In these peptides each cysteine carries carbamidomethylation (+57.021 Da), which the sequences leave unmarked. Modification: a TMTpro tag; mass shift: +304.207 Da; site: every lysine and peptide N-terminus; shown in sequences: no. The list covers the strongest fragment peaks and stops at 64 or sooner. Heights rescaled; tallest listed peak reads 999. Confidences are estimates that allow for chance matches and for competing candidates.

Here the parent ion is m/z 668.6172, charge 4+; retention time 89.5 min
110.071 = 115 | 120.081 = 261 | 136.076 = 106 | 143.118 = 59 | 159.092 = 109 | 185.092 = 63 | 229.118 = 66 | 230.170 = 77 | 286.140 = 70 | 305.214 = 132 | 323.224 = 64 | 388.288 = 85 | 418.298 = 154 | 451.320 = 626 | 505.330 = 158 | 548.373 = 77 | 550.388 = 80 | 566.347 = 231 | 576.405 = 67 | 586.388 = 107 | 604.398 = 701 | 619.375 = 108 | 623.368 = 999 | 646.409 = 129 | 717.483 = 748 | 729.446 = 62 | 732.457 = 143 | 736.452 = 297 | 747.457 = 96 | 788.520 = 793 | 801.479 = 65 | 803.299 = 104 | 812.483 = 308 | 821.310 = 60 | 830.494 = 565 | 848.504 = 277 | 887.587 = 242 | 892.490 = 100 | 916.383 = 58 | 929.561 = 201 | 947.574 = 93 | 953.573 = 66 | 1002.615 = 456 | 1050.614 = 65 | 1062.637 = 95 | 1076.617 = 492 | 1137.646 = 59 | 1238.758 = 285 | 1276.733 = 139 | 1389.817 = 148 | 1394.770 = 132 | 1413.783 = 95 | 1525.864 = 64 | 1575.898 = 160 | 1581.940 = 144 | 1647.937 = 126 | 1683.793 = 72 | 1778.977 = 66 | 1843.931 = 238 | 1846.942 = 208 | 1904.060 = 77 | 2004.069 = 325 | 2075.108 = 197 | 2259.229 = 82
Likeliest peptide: LSVLAVDPSSCTSGGSLLGDK
Certainty: 0.99
Mods: only the fixed ones; Formula: C102[13C]14H197N25[15N]4O39S; Monoisotopic mass: 2670.4395 Da; Cleavages seen: 13 of 20; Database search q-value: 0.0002; Protein's organism: Rattus norvegicus; Observed mass: 2670.440 Da; Residues whose order the peaks leave open: P8-T12, G14-L17
Explained peaks: internal PS (185.092); internal AVD (286.140); tag ion (305.214); b1 (418.298); y1 (451.320); b2 (505.330); y2 (566.347); a3 (576.405); b3-H2O (586.388); b3 (604.398); y3 (623.368); b4 (717.483); y4 (736.452); b5 (788.520); b6 (887.587); b7 (1002.615); y8 (1050.614); y9 (1137.646)

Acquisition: The biological source of the sample is Rattus norvegicus. Recorded for this sample: material: hippocampus; time: aged (70 weeks old at start); tmt mix: ethanol gavage and water gavage rats; fraction: 11. Protein cleavage by trypsin. Instrument | Q Exactive HF.